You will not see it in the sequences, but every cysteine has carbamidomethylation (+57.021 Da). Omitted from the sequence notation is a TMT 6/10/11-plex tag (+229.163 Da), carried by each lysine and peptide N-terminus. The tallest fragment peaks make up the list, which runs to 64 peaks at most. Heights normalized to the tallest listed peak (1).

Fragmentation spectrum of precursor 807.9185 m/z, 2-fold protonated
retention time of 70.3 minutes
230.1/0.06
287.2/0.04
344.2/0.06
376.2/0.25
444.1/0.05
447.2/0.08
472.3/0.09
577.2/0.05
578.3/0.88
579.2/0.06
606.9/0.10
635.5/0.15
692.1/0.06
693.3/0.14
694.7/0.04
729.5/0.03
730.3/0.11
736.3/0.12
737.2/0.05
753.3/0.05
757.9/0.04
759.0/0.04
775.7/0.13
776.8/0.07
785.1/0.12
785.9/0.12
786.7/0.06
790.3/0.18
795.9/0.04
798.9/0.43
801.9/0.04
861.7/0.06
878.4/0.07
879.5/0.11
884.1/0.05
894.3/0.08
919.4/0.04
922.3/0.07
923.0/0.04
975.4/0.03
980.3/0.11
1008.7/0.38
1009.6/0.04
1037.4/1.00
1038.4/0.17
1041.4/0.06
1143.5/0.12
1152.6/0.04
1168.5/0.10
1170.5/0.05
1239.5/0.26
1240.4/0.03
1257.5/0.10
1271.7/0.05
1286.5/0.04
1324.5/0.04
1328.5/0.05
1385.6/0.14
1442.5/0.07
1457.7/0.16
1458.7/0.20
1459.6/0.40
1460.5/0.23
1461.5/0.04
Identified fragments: {"287.2": "b1", "344.2": "b2", "376.2": "y1", "444.1": "a3", "447.2": "y2", "472.3": "b3", "578.3": "y3", "579.2": "y3 isotope", "635.5": "b4", "693.3": "y4", "736.3": "b5", "737.2": "b5 isotope", "798.9": "prec-H2O^2+", "879.5": "y5", "980.3": "y6", "1037.4": "b7", "1038.4": "b7 isotope", "1143.5": "y7", "1168.5": "b8", "1239.5": "b9", "1240.4": "b9 isotope", "1271.7": "y8", "1328.5": "y9"}
Ranking:
1) GGQYTWDMAK	99%
Modified residues: only the fixed ones; Formula: C67[13C]8H113N15[15N]2O20S; Theoretical neutral mass: 1613.8278 Da; Precursor mass error: -3.3 ppm; Matched intensity: 54%; Bond coverage: 9 of 9; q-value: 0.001; Protein match: Fibrinogen beta chain (FGB, P02675); Location: 449-458; Neutral mass: 1613.822 Da; Cleavage: one end was not made by the enzyme; Order taken from the database: none

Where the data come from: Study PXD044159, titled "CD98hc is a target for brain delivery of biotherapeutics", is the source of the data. Biological source: Homo sapiens. Enzyme used for proteolysis: trypsin. The instrument in this experiment was Orbitrap Fusion; ions were fragmented by CID. Fragments were measured at unit resolution, so match them within 0.5 m/z.